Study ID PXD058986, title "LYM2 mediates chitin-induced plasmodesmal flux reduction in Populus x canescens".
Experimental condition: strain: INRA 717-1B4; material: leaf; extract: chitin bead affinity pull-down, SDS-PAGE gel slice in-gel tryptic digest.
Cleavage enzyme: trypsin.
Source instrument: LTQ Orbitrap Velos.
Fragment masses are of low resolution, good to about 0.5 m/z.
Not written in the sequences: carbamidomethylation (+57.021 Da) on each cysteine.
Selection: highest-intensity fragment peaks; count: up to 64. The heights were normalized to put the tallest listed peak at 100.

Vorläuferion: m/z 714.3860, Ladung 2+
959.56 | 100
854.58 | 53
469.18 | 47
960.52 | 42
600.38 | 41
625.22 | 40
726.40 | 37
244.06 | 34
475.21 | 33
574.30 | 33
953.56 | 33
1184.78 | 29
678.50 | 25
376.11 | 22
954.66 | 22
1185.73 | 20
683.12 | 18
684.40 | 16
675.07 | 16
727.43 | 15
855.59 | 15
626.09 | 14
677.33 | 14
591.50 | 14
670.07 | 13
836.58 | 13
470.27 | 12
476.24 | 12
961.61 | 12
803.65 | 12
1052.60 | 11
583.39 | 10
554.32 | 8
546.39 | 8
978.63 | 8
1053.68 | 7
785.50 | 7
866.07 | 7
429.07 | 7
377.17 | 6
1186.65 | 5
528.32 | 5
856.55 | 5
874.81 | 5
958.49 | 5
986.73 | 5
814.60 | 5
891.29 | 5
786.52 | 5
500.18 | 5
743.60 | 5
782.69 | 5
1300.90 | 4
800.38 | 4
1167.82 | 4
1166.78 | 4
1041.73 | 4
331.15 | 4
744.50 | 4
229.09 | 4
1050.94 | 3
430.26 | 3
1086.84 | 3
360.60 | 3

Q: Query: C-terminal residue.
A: Glutamine, i.e. Q.

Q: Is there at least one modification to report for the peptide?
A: Modifications to report: none.

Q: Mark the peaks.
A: 244.06: y2; 469.18: y4; 625.22: y5; 726.40: y6; 854.58: y7; 953.56: y8; 1052.60: y9; 600.38: y10++; 229.09: b2; 376.11: b3; 475.21: b4; 574.30: b5; 959.56: b8; 591.50: y10-H2O++; 684.40: b6-H2O; 785.50: b7-H2O; 546.39: a5; 377.17: b3 isotope; 470.27: y4 isotope; 476.24: b4 isotope; 626.09: y5 isotope; 727.43: y6 isotope; 855.59: y7 isotope; 954.66: y8 isotope; 960.52: b8 isotope; 1053.68: y9 isotope

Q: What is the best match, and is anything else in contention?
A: DIFVVQTRPQPQ 0.99